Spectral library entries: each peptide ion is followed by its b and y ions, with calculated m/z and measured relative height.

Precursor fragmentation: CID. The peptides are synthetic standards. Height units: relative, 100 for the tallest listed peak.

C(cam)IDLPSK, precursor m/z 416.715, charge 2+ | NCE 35
147.1128;1% y1+
234.1448;3% y2+
274.1220;17% b2+
331.1976;28% y3+
389.1489;15% b3+
444.2816;12% y4+
502.2330;8% b4+
559.3086;100% y5+
672.3926;3% y6+
686.3178;2% b6+

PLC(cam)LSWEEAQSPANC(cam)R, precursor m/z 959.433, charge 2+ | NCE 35
335.1496;3% y2+
371.1747;10% b3+
449.1925;5% y3+
484.2588;9% b4+
520.2296;4% y4+
571.2908;8% b5+
581.2513;2% y10++
617.2824;100% y5+
674.2910;2% y11++
704.3145;100% y6+
717.8069;3% y12++
757.3702;11% b6+
774.3490;2% y13++
832.3730;31% y7+
854.3643;12% y14++
886.4128;25% b7+
903.4101;43% y8+
910.9064;5% y15++
1015.4553;27% b8+
1032.4528;44% y9+
1086.4924;26% b9+
1161.4954;48% y10+
1214.5510;50% b10+
1301.5830;55% b11+
1347.5746;33% y11+
1398.6359;2% b12+
1434.6067;35% y12+
1469.6730;4% b13+
1547.6907;12% y13+
1583.7158;5% b14+
1707.7213;5% y14+
1743.7465;5% b15+

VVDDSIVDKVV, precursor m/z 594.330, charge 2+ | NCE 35
199.1441;5% b2+
217.1547;5% y2+
314.1711;3% b3+
345.2496;1% y3+
429.1980;5% b4+
460.2766;5% y4+
486.2558;58% b9++
495.2611;10% y9++
516.2300;19% b5+
535.7900;100% b10++
544.7953;9% y10++
559.3450;15% y5+
629.3141;10% b6+
672.4291;4% y6+
728.3825;9% b7+
759.4611;6% y7+
843.4094;8% b8+
874.4880;4% y8+
971.5044;82% b9+
989.5150;14% y9+
1070.5729;56% b10+
1088.5834;1% y10+

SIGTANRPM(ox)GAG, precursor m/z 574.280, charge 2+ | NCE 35
201.1234;8% b2+
204.0979;1% y3+
258.1448;3% b3+
359.1925;6% b4+
359.6687;1% y7++
395.1872;4% y8++
430.2296;5% b5+
445.7111;4% y9++
448.1860;32% y5+
472.7346;7% b9++
474.2218;100% y10++
501.2453;9% b10++
530.7639;3% y11++
536.7639;84% b11++
544.2725;4% b6+
604.2872;10% y6+
700.3737;29% b7+
718.3301;34% y7+
789.3672;28% y8+
890.4149;7% y9+
944.4619;6% b9+
947.4363;60% y10+

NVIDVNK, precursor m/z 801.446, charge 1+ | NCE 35
261.1557;38% y2+
327.2027;35% b3+
360.2242;66% y3+
442.2296;100% b4+
475.2511;95% y4+
541.2980;68% b5+
588.3351;80% y5+
655.3409;21% b6+
687.4036;10% y6+

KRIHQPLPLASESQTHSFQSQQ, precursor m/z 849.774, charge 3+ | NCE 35
362.1670;5% y3+
380.7325;1% b6++
437.2745;15% b7++
485.8009;1% b8++
490.2256;3% y4+
535.3463;5% b4+
542.3429;8% b9++
545.7493;1% y9++
577.8615;11% b10++
621.3775;6% b11++
637.2940;2% y5+
663.4049;12% b5+
685.8988;20% b12++
697.3026;3% y12++
724.3260;2% y6+
729.4148;22% b13++
732.8211;3% y13++
760.4576;3% b6+
789.3632;6% y14++
793.4441;14% b14++
837.8895;17% y15++
861.3849;3% y7+
873.5417;16% b7+
894.4316;1% y16++
912.4974;10% b16++
942.9579;7% y17++
956.0134;9% b17++
962.4326;5% y8+
1006.9872;3% y18++
1029.5476;34% b18++
1075.5167;2% y19++
1083.6786;3% b9+
1090.4912;2% y9+
1093.5769;100% b19++
1132.0587;2% y20++
1137.0929;27% b20++
1154.7157;3% b10+
1177.5232;7% y10+
1201.1222;90% b21++
1210.1093;2% y21++
1306.5658;2% y11+
1370.7903;2% b12+
1393.5979;4% y12+
1464.6350;3% y13+
1674.7719;2% y15+

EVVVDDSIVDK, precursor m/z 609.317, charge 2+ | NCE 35
229.1183;9% b2+
262.1397;11% y2+
281.1658;3% y5++
328.1867;8% b3+
361.2082;11% y3+
427.2551;7% b4+
445.7269;5% y8++
474.2922;6% y4+
495.2611;32% y9++
542.2820;15% b5+
544.7953;6% y10++
561.3243;11% y5+
657.3090;6% b6+
676.3512;17% y6+
744.3410;1% b7+
791.3781;100% y7+
857.4251;2% b8+
890.4465;48% y8+
956.4935;4% b9+
989.5150;28% y9+
1071.5204;1% b10+

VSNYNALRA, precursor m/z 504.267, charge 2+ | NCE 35
187.1077;19% b2+
246.1561;38% y2+
301.1506;9% b3+
354.1954;3% y6++
359.2401;36% y3+
411.2169;42% y7++
430.2773;38% y4+
454.7329;22% y8++
459.7432;100% b8++
464.2140;32% b4+
544.3202;99% y5+
578.2569;13% b5+
649.2940;10% b6+
707.3835;50% y6+
762.3781;13% b7+
821.4265;85% y7+
908.4584;30% y8+
918.4792;4% b8+

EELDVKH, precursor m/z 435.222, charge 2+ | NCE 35
156.0768;100% y1+
259.0925;41% b2+
284.1717;41% y2+
306.1792;42% y5++
357.6871;6% b6++
370.7005;35% y6++
372.1765;9% b3+
383.2401;79% y3+
487.2035;14% b4+
498.2671;53% y4+
586.2719;41% b5+
611.3511;89% y5+
714.3668;15% b6+
740.3937;2% y6+

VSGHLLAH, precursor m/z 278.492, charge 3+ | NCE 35
156.0768;1% y1+
187.1077;3% b2+
227.1139;2% y2+
295.6741;3% y5++
324.1848;14% y6++
367.7008;100% y7++

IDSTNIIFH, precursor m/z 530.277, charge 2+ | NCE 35
156.0768;23% y1+
229.1183;40% b2+
265.1603;3% y4++
303.1452;25% y2+
316.1503;6% b3+
322.1818;2% y5++
416.2292;75% y3+
417.1980;14% b4+
473.7351;10% y8++
529.3133;1% y4+
643.3562;25% y5+
644.3250;21% b6+
744.4039;10% y6+
757.4091;6% b7+
831.4359;100% y7+
904.4775;15% b8+
946.4629;19% y8+

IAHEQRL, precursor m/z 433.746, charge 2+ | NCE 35
185.1284;1% b2+
288.2030;1% y2+
322.1874;7% b3+
341.6852;100% y5++
368.1985;5% b6++
377.2037;29% y6++
416.2616;15% y3+
451.2299;4% b4+
545.3042;14% y4+
682.3631;7% y5+
753.4002;1% y6+

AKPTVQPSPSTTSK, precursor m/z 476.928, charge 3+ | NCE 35
199.6235;1% b4++
200.1394;22% b2+
249.1577;2% b5++
310.6661;48% y6++
313.1870;72% b6++
335.1925;2% y3+
361.7134;4% b7++
398.2398;4% b4+
402.7085;86% y8++
405.2294;61% b8++
436.2402;5% y4+
453.7558;2% b9++
466.7378;7% y9++
497.3082;19% b5+
516.2720;2% y10++
523.2722;4% y5+
547.7957;2% b11++
598.3195;4% b12++
615.3223;43% y12++
620.3250;100% y6+
625.3668;39% b6+
679.3698;2% y13++
707.3570;3% y7+
804.4098;59% y8+
809.4516;16% b8+